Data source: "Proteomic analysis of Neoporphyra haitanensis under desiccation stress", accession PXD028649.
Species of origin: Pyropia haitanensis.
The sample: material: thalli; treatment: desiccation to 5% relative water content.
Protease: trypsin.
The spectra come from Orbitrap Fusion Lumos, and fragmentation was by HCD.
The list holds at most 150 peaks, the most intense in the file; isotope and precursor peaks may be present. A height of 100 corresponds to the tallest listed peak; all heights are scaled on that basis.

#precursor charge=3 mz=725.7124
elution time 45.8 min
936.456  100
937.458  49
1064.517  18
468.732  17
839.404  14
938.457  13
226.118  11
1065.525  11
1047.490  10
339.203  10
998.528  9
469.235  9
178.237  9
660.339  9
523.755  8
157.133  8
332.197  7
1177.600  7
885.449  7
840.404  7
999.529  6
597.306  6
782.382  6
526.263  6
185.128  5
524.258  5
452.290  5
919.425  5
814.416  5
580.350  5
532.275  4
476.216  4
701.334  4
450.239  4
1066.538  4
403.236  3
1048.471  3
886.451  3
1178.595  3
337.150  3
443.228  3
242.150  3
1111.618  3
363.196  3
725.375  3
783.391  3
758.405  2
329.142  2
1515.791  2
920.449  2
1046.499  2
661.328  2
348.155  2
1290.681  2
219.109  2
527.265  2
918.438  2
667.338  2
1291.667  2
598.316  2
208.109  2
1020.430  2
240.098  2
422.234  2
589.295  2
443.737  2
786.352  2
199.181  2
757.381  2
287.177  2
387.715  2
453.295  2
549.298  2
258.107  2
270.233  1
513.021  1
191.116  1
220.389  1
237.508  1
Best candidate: unidentified